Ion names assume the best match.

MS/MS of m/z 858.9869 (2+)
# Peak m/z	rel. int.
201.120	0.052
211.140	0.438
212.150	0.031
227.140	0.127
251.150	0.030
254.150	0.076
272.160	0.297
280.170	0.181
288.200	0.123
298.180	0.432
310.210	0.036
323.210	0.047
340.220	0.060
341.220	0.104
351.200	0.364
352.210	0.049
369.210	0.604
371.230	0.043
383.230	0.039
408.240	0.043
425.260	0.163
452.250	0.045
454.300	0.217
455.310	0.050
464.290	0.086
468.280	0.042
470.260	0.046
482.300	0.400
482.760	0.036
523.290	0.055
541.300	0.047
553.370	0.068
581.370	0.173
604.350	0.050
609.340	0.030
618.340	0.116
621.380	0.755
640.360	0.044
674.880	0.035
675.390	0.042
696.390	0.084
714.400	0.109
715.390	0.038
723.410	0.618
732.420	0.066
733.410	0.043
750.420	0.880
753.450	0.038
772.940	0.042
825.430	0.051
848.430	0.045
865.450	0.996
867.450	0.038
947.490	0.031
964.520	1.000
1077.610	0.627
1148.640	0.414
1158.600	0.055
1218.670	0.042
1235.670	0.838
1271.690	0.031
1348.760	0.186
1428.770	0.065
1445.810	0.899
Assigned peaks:
| m/z | ion |
|---|---|
| 288.20 | y2 +IR |
| 425.26 | y3 +H |
| 621.38 | y5 +PV |
| 750.42 | y6 +E |
| 865.45 | y7 +D |
| 964.52 | y8 +V |
| 482.76 | y8++ |
| 1077.61 | y9 +L |
| 1148.64 | y10 +A |
| 1235.67 | y11 +S |
| 618.34 | y11++ |
| 1348.76 | y12 +L |
| 674.88 | y12++ |
| 1445.81 | y13 +P |
| 723.41 | y13++ |
| 772.94 | y14++ +V |
| 272.16 | b3 +TAV |
| 369.21 | b4 +P |
| 482.30 | b5 +L |
| 640.36 | b7 +SA |
| 753.45 | b8 +L |
| 715.39 | b14++ |
| 408.24 | y3-NH3 |
| 604.35 | y5-NH3 |
| 732.42 | y6-H2O |
| 848.43 | y7-NH3 |
| 947.49 | y8-NH3 |
| 609.34 | y11-H2O++ |
| 1428.77 | y13-NH3 |
| 714.40 | y13-H2O++ |
| 254.15 | b3-H2O |
| 351.20 | b4-H2O |
| 464.29 | b5-H2O |
| 341.22 | a4 |
| 454.30 | a5 |
| 251.15 | int HI |
| 310.21 | int VPL |
| 371.23 | int SALV |
Peptide call: TAVPLSALVDEPVHIR
Confidence: 99%
Modified residues: none | Theoretical neutral mass: 1715.9570 Da | Precursor mass error: +1.3 ppm | Share of listed intensity explained: 82% | Cleavages seen: 12 of 15 | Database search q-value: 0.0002 | Organism: Rattus norvegicus | Measured neutral mass: 1715.959 Da | Specificity: one end was not made by the enzyme

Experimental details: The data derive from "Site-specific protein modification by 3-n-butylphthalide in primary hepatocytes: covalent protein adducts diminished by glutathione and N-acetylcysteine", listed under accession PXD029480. Sample origin: Rattus norvegicus. The digestion used trypsin. Acquired on Q Exactive HF-X.